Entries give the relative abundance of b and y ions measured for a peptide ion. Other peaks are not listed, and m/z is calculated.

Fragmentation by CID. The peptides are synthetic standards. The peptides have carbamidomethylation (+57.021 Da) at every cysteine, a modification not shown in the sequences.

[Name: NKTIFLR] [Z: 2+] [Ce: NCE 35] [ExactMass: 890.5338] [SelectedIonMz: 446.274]
649.403,1.000 (y5)
548.355,0.353 (y4)
243.145,0.206 (b2)
435.271,0.147 (y3)
344.193,0.118 (b3)
389.253,0.118 (y6 2+)
175.119,0.029 (y1)
457.277,0.029 (b4)
717.429,0.029 (b6)

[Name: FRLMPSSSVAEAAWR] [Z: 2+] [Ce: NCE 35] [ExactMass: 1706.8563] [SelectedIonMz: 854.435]
1160.569,1.000 (y11)
1205.598,0.510 (b11)
503.272,0.430 (y4)
1404.694,0.350 (y13)
1347.673,0.300 (b13)
1291.610,0.210 (y12)
1533.752,0.150 (b14)
548.301,0.110 (b4)
1276.635,0.110 (b12)
703.352,0.100 (y6)
889.453,0.100 (y8)
976.485,0.100 (y9)
1076.556,0.100 (b10)
1005.519,0.090 (b9)
1063.517,0.090 (y10)
304.177,0.080 (b2)
802.421,0.070 (y7)
780.901,0.060 (y14 2+)
632.315,0.040 (y5)
906.450,0.040 (b8)
417.261,0.030 (b3)
432.235,0.030 (y3)
580.788,0.030 (y11 2+)
603.303,0.030 (b11 2+)
767.380,0.030 (b14 2+)
819.418,0.030 (b7)
361.198,0.020 (y2)
538.781,0.020 (b10 2+)
638.821,0.020 (b12 2+)
646.309,0.020 (y12 2+)
732.386,0.020 (b6)
488.746,0.010 (y9 2+)
645.354,0.010 (b5)
674.340,0.010 (b13 2+)

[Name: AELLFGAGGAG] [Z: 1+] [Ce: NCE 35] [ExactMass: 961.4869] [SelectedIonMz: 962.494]
887.462,1.000 (b10)
816.425,0.260 (b9)
702.382,0.230 (b7)
759.404,0.160 (b8)
536.246,0.120 (y7)
574.324,0.060 (b5)
631.345,0.060 (b6)
649.330,0.060 (y8)
389.178,0.050 (y6)
762.414,0.050 (y9)
314.171,0.020 (b3)
891.457,0.010 (y10)

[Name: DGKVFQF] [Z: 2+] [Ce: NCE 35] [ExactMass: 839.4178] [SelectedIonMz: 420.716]
675.346,1.000 (b6)
166.086,0.510 (y1)
338.177,0.280 (b6 2+)
547.287,0.160 (b5)
400.219,0.130 (b4)
441.213,0.130 (y3)
294.145,0.100 (y2)
540.282,0.100 (y4)
301.151,0.080 (b3)
668.377,0.030 (y5)
173.056,0.020 (b2)
363.203,0.010 (y6 2+)
725.398,0.010 (y6)

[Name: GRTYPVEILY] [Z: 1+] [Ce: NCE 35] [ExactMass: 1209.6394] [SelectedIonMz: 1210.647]
803.405,1.000 (b7)
1029.573,0.490 (b9)
916.489,0.210 (b8)
733.413,0.100 (y6)
478.241,0.080 (b4)
674.362,0.080 (b6)
896.476,0.050 (y7)
1153.625,0.030 (y9)
575.294,0.020 (b5)